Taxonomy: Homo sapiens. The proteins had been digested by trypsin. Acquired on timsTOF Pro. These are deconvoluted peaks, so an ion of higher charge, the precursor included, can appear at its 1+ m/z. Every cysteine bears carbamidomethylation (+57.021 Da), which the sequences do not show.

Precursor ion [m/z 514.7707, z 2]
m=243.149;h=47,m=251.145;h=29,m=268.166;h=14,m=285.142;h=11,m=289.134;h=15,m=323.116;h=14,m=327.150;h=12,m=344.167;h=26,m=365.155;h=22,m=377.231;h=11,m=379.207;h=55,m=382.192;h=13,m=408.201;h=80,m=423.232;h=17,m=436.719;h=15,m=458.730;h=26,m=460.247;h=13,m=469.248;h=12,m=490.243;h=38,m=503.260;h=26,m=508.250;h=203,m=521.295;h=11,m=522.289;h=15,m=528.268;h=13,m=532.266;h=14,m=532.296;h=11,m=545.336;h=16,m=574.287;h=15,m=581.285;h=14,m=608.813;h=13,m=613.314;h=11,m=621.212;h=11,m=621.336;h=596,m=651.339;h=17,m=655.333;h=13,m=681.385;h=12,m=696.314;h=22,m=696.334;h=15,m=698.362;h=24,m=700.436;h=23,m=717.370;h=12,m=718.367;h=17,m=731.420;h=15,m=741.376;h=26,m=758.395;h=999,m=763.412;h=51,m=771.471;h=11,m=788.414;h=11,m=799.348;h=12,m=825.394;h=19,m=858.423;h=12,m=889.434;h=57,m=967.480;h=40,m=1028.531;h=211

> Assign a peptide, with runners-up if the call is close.
(+26.02)-LMHLEFGR (high)

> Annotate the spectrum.
* 243.149 = a(2)
* 379.207 = y(3)
* 382.192 = internal MHL
* 490.243 = y(4)-H2O
* 508.250 = y(4)
* 521.295 = b(4)
* 621.336 = y(5)
* 758.395 = y(6)
* 889.434 = y(7)
* 1028.531 = prec